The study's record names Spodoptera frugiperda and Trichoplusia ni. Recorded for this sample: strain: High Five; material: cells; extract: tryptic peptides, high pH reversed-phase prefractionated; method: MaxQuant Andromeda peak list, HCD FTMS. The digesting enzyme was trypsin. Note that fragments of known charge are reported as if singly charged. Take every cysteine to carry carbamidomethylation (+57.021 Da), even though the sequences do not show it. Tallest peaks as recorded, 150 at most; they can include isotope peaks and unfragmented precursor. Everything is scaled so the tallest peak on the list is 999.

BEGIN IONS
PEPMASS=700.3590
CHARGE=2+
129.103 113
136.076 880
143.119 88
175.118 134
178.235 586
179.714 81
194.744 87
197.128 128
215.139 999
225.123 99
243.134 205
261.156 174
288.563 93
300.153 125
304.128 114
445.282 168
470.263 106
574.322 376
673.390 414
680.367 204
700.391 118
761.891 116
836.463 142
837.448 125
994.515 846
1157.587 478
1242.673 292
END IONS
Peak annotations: 261.156 -> y2; 445.282 -> y4; 574.322 -> y5; 673.390 -> y6; 836.463 -> y7; 994.515 -> y9; 1157.587 -> y10; 243.134 -> b2; 129.103 -> y1-H2O; 225.123 -> b2-H2O; 215.139 -> a2; 136.076 -> Imm-Y
Candidates, best first:
1. ELYGTYVEALNK | 0.99
Modified residues: none | Elemental formula: C64H98N14O21 | Mass error: +0.3 ppm | Share of listed intensity explained: 67% | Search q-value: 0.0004 | Source protein: CCAAT/enhancer-binding protein zeta (LOC113505118, A0A7E5WRN4) | Protein positions: 208-219 | Species: Trichoplusia ni | Measured neutral mass: 1398.703 Da